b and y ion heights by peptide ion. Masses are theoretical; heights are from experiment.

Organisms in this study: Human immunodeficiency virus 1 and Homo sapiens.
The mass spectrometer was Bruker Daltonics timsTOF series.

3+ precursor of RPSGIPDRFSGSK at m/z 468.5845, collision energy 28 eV
341.193 = 81 b(3)
362.193 = 38 b(7)²⁺
378.198 = 39 y(4)
398.215 = 85 b(4)
440.243 = 42 b(8)²⁺
447.227 = 92 y(8)²⁺
511.299 = 54 b(5)
513.778 = 46 b(9)²⁺
525.267 = 40 y(5)
557.294 = 50 b(10)²⁺
585.804 = 44 b(11)²⁺
624.323 = 42 y(12)²⁺
629.320 = 100 b(12)²⁺
681.368 = 67 y(6)
723.378 = 43 b(7)
893.448 = 37 y(8)

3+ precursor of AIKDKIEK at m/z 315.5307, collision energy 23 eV
276.155 = 70 y(2)
316.684 = 44 y(5)²⁺
380.732 = 39 y(6)²⁺
389.239 = 58 y(3)
428.250 = 100 b(4)
437.274 = 42 y(7)²⁺
517.334 = 25 y(4)
556.345 = 27 b(5)
632.361 = 22 y(5)
760.456 = 29 y(6)

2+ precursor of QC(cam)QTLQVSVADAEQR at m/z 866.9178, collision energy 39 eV
303.178 = 68 y(2)
417.155 = 56 b(3)
503.257 = 100 y(4)
518.203 = 49 b(4)
618.284 = 42 y(5)
631.287 = 40 b(5)
689.321 = 70 y(6)
759.345 = 48 b(6)
788.390 = 32 y(7)
858.414 = 88 b(7)
875.422 = 44 y(8)
945.446 = 85 b(8)
974.490 = 44 y(9)
1044.514 = 43 b(9)
1102.549 = 62 y(10)
1215.633 = 52 y(11)
1230.578 = 75 b(11)

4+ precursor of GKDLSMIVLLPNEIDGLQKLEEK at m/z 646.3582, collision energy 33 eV
276.155 = 42 y(2)
301.151 = 34 b(3)
405.198 = 56 y(3)
422.733 = 70 b(8)²⁺
501.267 = 51 b(5)
518.282 = 62 y(4)
632.307 = 53 b(6)
641.365 = 71 b(12)²⁺
646.377 = 56 y(5)
651.351 = 60 y(11)²⁺
708.372 = 51 y(12)²⁺
745.391 = 65 b(7)
756.899 = 100 y(13)²⁺
774.436 = 69 y(6)
813.441 = 63 y(14)²⁺
844.460 = 42 b(8)
919.517 = 36 y(16)²⁺
957.544 = 33 b(9)
1059.568 = 43 y(9)
1172.652 = 47 y(10)

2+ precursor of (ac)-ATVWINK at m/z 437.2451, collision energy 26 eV
261.156 = 57 y(2)
314.171 = 53 b(3)
374.240 = 53 y(3)
560.319 = 100 y(4)
659.388 = 56 y(5)

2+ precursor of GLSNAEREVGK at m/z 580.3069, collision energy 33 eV
303.203 = 55 y(3)
443.225 = 57 b(5)
588.346 = 42 y(5)
717.389 = 100 y(6)
728.369 = 36 b(7)
788.426 = 68 y(7)
857.411 = 39 b(8)
902.469 = 81 y(8)
956.480 = 70 b(9)
989.501 = 45 y(9)
1013.501 = 50 b(10)

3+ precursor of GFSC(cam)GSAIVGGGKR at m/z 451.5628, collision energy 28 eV
379.238 = 31 y(8)²⁺
474.278 = 55 y(5)
531.280 = 42 y(11)²⁺
573.347 = 100 y(6)
574.796 = 23 y(12)²⁺
686.431 = 33 y(7)
757.468 = 47 y(8)
844.500 = 27 y(9)
901.521 = 55 y(10)

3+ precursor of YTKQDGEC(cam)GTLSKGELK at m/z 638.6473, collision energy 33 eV
260.197 = 41 y(2)
265.118 = 37 b(2)
387.740 = 100 y(7)²⁺
446.261 = 27 y(4)
491.700 = 31 b(8)²⁺
521.272 = 23 b(4)
546.790 = 29 y(10)²⁺
570.735 = 31 b(10)²⁺
627.277 = 48 b(11)²⁺
636.299 = 36 b(5)
639.822 = 32 y(12)²⁺
661.388 = 33 y(6)
697.335 = 39 y(13)²⁺
734.840 = 39 b(13)²⁺
761.364 = 42 y(14)²⁺
774.472 = 21 y(7)
825.412 = 42 y(15)²⁺
875.936 = 28 y(16)²⁺
884.415 = 30 b(16)²⁺
932.541 = 28 y(9)

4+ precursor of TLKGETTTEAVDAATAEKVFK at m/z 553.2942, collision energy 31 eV
294.181 = 59 y(2)
393.250 = 53 y(3)
411.740 = 77 y(7)²⁺
447.258 = 50 y(8)²⁺
481.245 = 39 b(9)²⁺
482.777 = 39 y(9)²⁺
521.345 = 38 y(4)
540.290 = 64 y(10)²⁺
589.824 = 57 y(11)²⁺
625.343 = 76 y(12)²⁺
630.346 = 64 b(6)
650.387 = 55 y(5)
721.424 = 100 y(6)
731.393 = 41 b(7)
740.388 = 77 y(14)²⁺
822.472 = 76 y(7)
832.441 = 53 b(8)
845.413 = 47 b(17)²⁺
893.509 = 54 y(8)
961.484 = 78 b(9)
964.546 = 62 y(9)
998.515 = 42 y(19)²⁺
1079.573 = 42 y(10)

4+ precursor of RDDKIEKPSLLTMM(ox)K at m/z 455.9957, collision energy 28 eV
258.132 = 35 b(4)²⁺
272.135 = 33 b(2)
294.148 = 34 y(2)
314.674 = 23 b(5)²⁺
320.164 = 45 y(5)²⁺
387.162 = 100 b(3)
425.189 = 24 y(3)
443.243 = 35 b(7)²⁺
468.748 = 56 y(8)²⁺
515.257 = 93 b(4)
526.236 = 55 y(4)
532.796 = 35 y(9)²⁺
535.285 = 76 b(9)²⁺
591.828 = 51 b(10)²⁺
628.341 = 20 b(5)
639.320 = 20 y(5)
648.370 = 24 b(11)²⁺
698.893 = 24 b(12)²⁺
757.384 = 27 b(6)
775.420 = 22 y(13)²⁺
839.437 = 20 y(7)
885.479 = 18 b(7)
936.489 = 21 y(8)
982.532 = 35 b(8)

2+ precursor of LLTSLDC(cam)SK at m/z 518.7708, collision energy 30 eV
234.145 = 15 y(2)
394.175 = 39 y(3)
509.202 = 38 y(4)
622.286 = 23 y(5)
709.319 = 100 y(6)
810.366 = 10 y(7)
923.450 = 13 y(8)

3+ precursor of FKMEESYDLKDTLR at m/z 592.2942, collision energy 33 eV
276.171 = 6 b(2)
316.690 = 6 y(5)²⁺
373.232 = 17 y(6)²⁺
389.251 = 30 y(3)
407.211 = 12 b(3)
430.745 = 15 y(7)²⁺
504.278 = 47 y(4)
512.277 = 33 y(8)²⁺
515.713 = 7 b(8)²⁺
536.254 = 10 b(4)
555.793 = 49 y(9)²⁺
572.255 = 6 b(9)²⁺
620.314 = 41 y(10)²⁺
632.373 = 7 y(5)
665.296 = 13 b(5)
684.836 = 24 y(11)²⁺
693.816 = 8 b(11)²⁺
744.340 = 10 b(12)²⁺
745.457 = 26 y(6)
750.356 = 100 y(12)²⁺
752.328 = 9 b(6)
814.403 = 15 y(13)²⁺
860.484 = 23 y(7)
1023.547 = 9 y(8)
1030.419 = 8 b(8)
1110.579 = 7 y(9)
1143.503 = 8 b(9)
1239.622 = 11 y(10)